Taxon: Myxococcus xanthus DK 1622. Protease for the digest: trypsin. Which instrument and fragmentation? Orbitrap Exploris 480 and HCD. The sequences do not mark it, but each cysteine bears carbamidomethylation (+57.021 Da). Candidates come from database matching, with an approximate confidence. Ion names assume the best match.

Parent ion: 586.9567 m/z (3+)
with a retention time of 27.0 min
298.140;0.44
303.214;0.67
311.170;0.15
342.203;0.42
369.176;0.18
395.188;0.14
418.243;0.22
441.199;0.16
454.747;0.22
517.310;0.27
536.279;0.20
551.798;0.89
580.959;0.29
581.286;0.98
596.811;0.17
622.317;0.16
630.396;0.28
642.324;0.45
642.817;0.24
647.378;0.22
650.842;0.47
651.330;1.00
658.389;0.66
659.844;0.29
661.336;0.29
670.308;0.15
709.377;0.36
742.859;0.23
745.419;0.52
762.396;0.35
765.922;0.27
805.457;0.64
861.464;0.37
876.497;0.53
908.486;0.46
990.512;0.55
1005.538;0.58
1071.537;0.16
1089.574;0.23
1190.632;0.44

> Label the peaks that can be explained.
mz,ion
303.214,y2 +KR
418.243,y3 +D
517.310,y4 +V
630.396,y5 +L
745.419,y6 +D
908.486,y7 +Y
454.747,y7^2
536.279,y8^2 +Y
651.330,y10^2 +ET
642.324,y10-18^2
642.817,y10-17^2
441.199,b4-17
670.308,b6-18
580.959,p-18^3
581.286,p-17^3

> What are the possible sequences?
QDTLETYYDLVDKR 0.99

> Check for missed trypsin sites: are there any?
It contains 1, located after K13.